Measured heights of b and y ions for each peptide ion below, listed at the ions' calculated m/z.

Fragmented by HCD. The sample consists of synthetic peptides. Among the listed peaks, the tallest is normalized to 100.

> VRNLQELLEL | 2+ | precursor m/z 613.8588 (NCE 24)
132.102  10 y(1)
256.177  2 b(2)
261.145  32 y(2)
306.185  1 b(5)^2+
370.220  1 b(3)
370.706  11 b(6)^2+
374.229  14 y(3)
427.248  53 b(7)^2+
483.790  53 b(8)^2+
487.313  3 y(4)
548.311  60 b(9)^2+
611.362  16 b(5)
616.355  3 y(5)
740.405  30 b(6)
744.414  1 y(6)
853.489  75 b(7)
966.573  100 b(8)
971.541  1 y(8)
1095.616  25 b(9)
1127.642  1 y(9)

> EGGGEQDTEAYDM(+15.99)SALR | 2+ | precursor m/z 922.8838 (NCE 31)
175.119  40 y(1)
187.071  30 b(2)
244.093  51 b(3)
288.203  15 y(2)
301.114  23 b(4)
359.240  22 y(3)
430.157  14 b(5)
446.272  30 y(4)
593.308  40 y(5)
673.242  14 b(7)
708.334  72 y(6)
774.290  14 b(8)
871.398  83 y(7)
942.435  100 y(8)
1071.478  60 y(9)
1172.525  73 y(10)
1287.552  61 y(11)
1415.611  25 y(12)

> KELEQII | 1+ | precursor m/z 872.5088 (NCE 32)
132.102  10 y(1)
245.186  8 y(2)
258.145  28 b(2)
371.229  32 b(3)
373.245  7 y(3)
500.271  43 b(4)
628.330  70 b(5)
741.414  100 b(6)